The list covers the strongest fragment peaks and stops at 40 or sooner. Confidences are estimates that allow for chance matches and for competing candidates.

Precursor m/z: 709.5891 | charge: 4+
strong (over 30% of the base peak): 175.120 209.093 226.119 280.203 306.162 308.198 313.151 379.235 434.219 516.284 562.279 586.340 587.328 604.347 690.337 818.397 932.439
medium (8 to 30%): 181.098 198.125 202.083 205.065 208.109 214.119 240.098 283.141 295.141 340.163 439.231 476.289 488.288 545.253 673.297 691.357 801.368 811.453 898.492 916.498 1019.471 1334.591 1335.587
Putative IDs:
1. QPPPLAPQSPQGGVM[+15.9949]GGSNSNQQQQMR	high, 90%
Chemical formula: C115H187N39O41S2
Calculated monoisotopic mass: 2834.3188 Da
Bond coverage: 12 of 26
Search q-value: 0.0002
Source protein: Transcriptional coactivator YAP1 (YAP1, P46937)
Position in protein: 281-307
Residues the ladder does not order: Q1-P2, P3-A6, P7-S9, P10-M15, G16-N19
Peaks accounted for: 175.120 -> y1+ | 198.125 -> a2+ | 202.083 -> internal SN | 205.065 -> internal M[+15.9949]G | 208.109 -> b2-H2O+ | 209.093 -> b2-NH3+ | 214.119 -> internal GGV | 226.119 -> b2+ | 283.141 -> internal PQG | 295.141 -> internal PQS-H2O | 306.162 -> y2+ | 308.198 -> internal PPL | 313.151 -> internal PQS | 340.163 -> internal PQGG | 379.235 -> internal PPLA | 434.219 -> y3+ | 439.231 -> internal PQGGV | 476.289 -> internal PPPLA | 516.284 -> b5-NH3+ | 545.253 -> y4-NH3+ | 562.279 -> y4+ | 586.340 -> b6-H2O+ | 604.347 -> b6+ | 690.337 -> y5+ | 801.368 -> y6-NH3+ | 811.453 -> b8-H2O+ | 818.397 -> y6+ | 916.498 -> b9+ | 932.439 -> y7+ | 1019.471 -> y8+ | 1334.591 -> y12+ | 1335.587 -> y12+ isotope

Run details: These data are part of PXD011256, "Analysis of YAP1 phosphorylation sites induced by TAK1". The sample under study is from Homo sapiens. Recorded for this sample: strain: HEK293T; material: cells; genotype: Flag-YAP with HA-TAK1 overexpression; extract: anti-Flag immunoprecipitate (YAP). Protease: trypsin. Instrument: LTQ Orbitrap Elite (fragmentation by HCD).